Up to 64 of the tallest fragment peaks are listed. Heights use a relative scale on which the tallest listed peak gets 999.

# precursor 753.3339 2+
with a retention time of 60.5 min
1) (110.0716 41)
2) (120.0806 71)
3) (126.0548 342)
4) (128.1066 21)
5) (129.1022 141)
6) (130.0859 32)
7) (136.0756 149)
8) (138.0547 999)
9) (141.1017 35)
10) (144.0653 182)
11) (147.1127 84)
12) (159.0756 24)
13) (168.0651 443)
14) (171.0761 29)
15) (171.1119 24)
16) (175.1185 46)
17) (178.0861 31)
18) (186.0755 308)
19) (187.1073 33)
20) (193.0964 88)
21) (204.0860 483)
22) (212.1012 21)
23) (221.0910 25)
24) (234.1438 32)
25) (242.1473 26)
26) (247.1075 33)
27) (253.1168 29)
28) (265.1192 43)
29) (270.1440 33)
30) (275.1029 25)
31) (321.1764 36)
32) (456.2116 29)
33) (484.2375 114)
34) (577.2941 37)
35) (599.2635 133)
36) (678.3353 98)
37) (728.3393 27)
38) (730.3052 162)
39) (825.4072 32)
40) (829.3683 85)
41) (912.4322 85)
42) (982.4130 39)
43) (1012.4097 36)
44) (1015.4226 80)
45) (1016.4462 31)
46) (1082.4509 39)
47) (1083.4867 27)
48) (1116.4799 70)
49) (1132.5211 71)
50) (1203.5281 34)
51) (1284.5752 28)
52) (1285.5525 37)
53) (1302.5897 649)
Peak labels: {"147.1127": "y1", "234.1438": "y2", "321.1764": "y3", "484.2375": "y4", "599.2635": "y5", "730.3052": "y6", "829.3683": "y7", "1015.4226": "y9", "1116.4799": "y10", "1203.5281": "y11", "187.1073": "b2", "982.4130": "b9", "129.1022": "y1-H2O", "130.0859": "y1-NH3", "270.1440": "b3-H2O", "456.2116": "b5-H2O", "138.0547": "HexNAc fragment", "144.0653": "HexNAc fragment", "168.0651": "HexNAc-2H2O", "186.0755": "HexNAc-H2O", "204.0860": "HexNAc", "1302.5897": "Y0", "159.0756": "int TG", "136.0756": "immonium Y"}
Best hit: VSTGEVMDYSSK plus O-linked sugar of composition HexNAc1 (+203.079 Da), site not determined 0.90
Measured neutral mass: 1504.653 Da

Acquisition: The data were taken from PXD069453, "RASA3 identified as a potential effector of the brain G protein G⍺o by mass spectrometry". Species sampled: Mus musculus. Sample details: material: whole brain lysate immunoprecipitate; treatment: anti-Gαo IP, GDP; dose: 100 µM nucleotide; extract: gel plug in-gel tryptic digest. The digest was prepared with trypsin. The instrument was Q Exactive Plus.